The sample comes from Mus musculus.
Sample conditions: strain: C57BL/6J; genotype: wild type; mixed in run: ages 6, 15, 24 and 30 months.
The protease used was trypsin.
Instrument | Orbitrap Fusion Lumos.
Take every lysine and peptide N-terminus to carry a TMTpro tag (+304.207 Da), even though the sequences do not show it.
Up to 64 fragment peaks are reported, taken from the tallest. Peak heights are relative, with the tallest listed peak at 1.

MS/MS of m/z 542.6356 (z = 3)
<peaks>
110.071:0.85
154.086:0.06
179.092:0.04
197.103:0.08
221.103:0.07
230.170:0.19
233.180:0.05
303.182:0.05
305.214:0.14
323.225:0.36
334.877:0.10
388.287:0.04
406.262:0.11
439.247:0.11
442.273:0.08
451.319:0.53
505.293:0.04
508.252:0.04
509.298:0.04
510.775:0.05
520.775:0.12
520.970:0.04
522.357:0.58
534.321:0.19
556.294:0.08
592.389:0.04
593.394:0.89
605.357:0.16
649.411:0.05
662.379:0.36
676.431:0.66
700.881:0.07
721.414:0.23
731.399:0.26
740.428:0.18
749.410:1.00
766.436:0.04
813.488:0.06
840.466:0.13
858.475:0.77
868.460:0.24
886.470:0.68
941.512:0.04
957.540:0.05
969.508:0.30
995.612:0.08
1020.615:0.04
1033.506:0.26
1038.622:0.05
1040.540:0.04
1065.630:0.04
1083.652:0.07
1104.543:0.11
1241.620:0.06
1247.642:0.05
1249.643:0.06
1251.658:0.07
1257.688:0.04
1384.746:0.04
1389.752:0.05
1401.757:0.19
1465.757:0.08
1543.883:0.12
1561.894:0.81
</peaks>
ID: TQAGSHM(ox)AAK
Certainty: 99%
PTMs: oxidation on M7
Theoretical neutral mass: 1624.8852 Da
Matched intensity: 70%
Protein: Catalase (Cat, P24270)
Position in protein: 513-522
Species: Mus musculus
Peptide ends: one end was not made by the enzyme
Order not shown by the fragments: none
Marked peaks: b5 = 749.410; y3 = 593.394; imm. H = 110.071; a6 = 858.475; b6 = 886.470; y4-CH4SO = 676.431; y2 = 522.357; y1 = 451.319; b4 = 662.379; b7-CH4SO = 969.508; b7 = 1033.506; b5-H2O = 731.399; b6-H2O = 868.460; a5 = 721.414; b2 = 534.321; y4 = 740.428; b3 = 605.357; intact tag = 305.214; b1 = 406.262; b8 = 1104.543; y5++ = 439.247; y5-CH4SO = 813.488; y7-CH4SO = 957.540; b7-H2O++ = 508.252; b8-CH4SO = 1040.540